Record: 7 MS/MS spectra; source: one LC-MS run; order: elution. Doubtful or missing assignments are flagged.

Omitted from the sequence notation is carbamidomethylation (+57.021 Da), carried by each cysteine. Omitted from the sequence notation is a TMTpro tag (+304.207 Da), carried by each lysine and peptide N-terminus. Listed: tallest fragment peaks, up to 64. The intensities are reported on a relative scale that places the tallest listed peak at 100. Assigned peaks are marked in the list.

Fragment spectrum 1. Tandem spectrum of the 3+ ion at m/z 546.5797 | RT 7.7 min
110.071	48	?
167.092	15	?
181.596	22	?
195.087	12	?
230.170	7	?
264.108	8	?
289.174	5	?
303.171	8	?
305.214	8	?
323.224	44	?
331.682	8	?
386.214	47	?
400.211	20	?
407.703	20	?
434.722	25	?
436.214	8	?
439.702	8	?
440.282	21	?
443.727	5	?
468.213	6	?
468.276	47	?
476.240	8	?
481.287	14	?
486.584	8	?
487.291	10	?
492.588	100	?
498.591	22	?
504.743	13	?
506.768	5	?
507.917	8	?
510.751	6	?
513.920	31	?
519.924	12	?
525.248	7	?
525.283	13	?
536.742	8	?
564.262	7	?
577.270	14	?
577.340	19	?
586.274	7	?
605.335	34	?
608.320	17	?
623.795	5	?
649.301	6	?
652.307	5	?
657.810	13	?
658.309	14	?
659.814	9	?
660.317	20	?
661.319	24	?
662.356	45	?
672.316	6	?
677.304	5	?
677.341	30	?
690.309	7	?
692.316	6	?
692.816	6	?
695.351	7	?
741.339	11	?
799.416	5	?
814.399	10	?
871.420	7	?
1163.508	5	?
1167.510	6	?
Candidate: unidentified

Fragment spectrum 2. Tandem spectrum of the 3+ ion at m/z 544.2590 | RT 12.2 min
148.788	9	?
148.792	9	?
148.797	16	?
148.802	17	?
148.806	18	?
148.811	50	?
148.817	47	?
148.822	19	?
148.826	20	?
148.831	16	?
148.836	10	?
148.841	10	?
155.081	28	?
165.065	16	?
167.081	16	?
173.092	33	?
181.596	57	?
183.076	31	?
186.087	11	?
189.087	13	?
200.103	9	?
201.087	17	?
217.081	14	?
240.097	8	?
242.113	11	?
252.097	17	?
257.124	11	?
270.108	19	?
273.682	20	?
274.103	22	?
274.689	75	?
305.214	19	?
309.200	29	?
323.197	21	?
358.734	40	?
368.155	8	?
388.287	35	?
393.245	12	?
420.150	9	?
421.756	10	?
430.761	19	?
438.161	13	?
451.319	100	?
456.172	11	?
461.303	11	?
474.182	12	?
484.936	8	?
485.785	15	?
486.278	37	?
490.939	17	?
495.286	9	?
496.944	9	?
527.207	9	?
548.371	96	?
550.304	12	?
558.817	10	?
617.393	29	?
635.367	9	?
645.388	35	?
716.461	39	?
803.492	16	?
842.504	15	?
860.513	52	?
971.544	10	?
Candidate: unidentified

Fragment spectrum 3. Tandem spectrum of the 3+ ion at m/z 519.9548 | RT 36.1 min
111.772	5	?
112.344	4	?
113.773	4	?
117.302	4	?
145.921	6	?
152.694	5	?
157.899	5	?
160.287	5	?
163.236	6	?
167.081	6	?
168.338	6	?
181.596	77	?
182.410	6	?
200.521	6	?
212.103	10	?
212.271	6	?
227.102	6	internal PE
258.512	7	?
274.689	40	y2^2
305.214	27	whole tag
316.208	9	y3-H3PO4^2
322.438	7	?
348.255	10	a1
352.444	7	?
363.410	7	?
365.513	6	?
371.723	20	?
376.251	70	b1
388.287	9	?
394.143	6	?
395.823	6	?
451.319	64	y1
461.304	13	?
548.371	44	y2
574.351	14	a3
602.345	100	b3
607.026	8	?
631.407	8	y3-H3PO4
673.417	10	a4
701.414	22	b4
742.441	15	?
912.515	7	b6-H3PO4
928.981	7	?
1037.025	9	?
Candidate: APEVQT[Phospho]PK
Match probability: 0.90
Mods: phosphorylation on T6; Chemical formula: C54[13C]14H115N12[15N]4O22P; Explained intensity: 60%; Cleavages seen: 5 of 7; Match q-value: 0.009

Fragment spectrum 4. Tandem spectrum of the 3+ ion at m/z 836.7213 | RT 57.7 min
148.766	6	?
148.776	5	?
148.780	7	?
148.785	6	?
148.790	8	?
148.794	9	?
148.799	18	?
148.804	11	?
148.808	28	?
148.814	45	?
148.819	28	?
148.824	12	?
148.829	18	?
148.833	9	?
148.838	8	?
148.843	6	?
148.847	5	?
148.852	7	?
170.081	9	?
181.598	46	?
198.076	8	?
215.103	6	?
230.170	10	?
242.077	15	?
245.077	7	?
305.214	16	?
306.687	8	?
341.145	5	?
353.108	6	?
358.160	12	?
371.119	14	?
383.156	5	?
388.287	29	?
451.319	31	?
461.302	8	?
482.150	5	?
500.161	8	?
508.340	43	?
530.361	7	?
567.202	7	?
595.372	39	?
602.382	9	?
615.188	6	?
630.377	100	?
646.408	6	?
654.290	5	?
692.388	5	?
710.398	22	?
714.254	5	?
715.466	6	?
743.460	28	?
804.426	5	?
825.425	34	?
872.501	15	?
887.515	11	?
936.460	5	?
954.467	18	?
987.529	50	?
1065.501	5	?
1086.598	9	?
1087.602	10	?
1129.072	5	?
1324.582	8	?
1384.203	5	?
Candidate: no peptide assigned

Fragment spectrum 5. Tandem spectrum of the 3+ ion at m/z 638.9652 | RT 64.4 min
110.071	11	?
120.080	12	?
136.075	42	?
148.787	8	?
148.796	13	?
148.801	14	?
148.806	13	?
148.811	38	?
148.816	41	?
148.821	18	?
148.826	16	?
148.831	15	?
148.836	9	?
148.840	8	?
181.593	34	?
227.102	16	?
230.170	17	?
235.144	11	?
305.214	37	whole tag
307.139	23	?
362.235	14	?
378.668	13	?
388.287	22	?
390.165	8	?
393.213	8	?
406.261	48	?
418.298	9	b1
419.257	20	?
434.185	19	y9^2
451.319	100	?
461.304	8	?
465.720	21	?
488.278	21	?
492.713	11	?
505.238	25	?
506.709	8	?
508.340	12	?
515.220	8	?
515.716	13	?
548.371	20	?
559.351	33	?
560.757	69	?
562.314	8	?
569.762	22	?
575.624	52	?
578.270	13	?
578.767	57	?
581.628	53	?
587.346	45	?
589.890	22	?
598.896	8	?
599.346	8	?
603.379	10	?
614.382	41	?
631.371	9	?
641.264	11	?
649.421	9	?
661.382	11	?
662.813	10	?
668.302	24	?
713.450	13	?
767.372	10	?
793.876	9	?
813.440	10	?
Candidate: LEEADWEM[Oxidation]SAGGGSR
Match probability: 0.25
Could also be: anything else - 0.75

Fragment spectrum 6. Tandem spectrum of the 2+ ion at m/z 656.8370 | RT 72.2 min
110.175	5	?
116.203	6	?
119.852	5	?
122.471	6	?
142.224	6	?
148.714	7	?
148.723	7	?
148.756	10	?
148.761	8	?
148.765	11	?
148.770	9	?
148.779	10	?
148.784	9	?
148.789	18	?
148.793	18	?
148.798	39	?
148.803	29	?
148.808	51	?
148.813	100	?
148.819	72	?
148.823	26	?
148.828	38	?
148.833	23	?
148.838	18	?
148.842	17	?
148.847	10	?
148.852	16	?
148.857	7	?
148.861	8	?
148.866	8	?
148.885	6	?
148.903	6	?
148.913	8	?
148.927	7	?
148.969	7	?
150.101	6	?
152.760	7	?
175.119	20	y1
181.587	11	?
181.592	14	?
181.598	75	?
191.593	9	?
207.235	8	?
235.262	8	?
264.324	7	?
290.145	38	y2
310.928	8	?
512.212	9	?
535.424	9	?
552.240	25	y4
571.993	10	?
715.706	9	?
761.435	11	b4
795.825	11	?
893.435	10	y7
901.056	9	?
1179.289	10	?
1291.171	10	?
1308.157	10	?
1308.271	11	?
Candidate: DLIDFDDR
Match probability: 0.65
Could also be: anything else - 0.35

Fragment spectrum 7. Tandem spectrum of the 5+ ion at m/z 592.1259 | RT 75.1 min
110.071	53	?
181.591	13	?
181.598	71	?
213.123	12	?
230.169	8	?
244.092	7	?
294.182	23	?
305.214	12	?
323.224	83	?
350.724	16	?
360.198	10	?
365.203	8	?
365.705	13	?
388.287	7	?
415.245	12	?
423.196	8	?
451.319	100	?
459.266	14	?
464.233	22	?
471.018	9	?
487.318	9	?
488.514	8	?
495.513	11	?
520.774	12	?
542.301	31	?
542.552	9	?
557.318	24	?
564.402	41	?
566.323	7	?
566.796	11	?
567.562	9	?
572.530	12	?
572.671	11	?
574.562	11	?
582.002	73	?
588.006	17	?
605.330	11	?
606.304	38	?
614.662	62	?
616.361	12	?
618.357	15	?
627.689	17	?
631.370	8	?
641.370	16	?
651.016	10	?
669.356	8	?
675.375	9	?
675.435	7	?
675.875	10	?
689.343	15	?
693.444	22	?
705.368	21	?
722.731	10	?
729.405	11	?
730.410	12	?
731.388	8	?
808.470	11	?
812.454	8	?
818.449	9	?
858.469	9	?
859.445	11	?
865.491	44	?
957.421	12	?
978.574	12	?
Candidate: unknown

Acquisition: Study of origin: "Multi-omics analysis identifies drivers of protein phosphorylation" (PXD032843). Species of origin: Mus musculus. Conditions of this sample: strain: Collaborative Cross strains (mixed in multiplex); material: heart; treatment: fasted 6 hours; extract: Fe-NTA phosphopeptide enrichment; multiplexed samples: male and female mice of 58 Collaborative Cross strains plus pooled reference. Proteolytic enzyme: trypsin. Tandem mass spectra were obtained by HCD.